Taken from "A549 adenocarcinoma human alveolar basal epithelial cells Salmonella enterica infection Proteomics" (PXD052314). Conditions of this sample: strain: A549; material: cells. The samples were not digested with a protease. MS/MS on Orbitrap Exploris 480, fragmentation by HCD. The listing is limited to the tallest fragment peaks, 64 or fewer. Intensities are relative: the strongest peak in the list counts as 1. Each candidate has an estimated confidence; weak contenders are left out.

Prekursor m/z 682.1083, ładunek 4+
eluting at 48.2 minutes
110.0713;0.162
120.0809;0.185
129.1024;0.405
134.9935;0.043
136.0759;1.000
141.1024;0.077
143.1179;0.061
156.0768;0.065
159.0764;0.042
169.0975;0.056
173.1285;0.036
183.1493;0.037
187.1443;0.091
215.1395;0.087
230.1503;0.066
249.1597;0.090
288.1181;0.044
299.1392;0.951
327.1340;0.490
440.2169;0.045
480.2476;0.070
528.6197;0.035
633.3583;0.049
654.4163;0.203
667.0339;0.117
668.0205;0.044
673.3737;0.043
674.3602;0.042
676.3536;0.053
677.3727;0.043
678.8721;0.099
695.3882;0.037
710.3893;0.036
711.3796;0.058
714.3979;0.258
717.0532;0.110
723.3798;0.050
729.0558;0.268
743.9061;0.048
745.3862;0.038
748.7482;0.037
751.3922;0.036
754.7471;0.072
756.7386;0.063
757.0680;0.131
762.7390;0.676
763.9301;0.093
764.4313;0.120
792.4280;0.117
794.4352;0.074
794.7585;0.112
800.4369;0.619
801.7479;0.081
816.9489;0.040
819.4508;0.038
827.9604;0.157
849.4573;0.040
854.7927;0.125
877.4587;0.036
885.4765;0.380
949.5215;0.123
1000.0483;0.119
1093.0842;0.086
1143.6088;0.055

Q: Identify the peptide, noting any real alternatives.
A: YYITGETKDQVANSAFVERLRKH
Confidence: 0.99

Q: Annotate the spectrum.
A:
- imm(Y), 136.08
- a(2), 299.14
- y(20)+++, 762.74
- y(21)+++, 800.44
- b(2), 327.13
- y(15)++, 885.48
- y(19)+++, 729.06
- y(12)++, 714.40
- imm(F), 120.08
- imm(H), 110.07
- y(14)++, 827.96
- y(22)+++, 854.79
- y(16)++, 949.52
- y(13)++ isotope, 764.43
- y(17)++, 1000.05
- y(17)+++, 667.03
- y(11)++, 678.87
- y(13)++, 763.93
- IT-CO internal, 187.14
- IT internal, 215.14
- y(19)++, 1093.08
- TK internal, 230.15
- y(1), 156.08
- y(20)++, 1143.61
- y(16)+++, 633.36
- b(3), 440.22
- TGE internal, 288.12
- TG internal, 159.08
- y(14)-NH3++, 819.45

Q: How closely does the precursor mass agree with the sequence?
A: The error is +2.1 ppm, given a calculated m/z of 682.1069.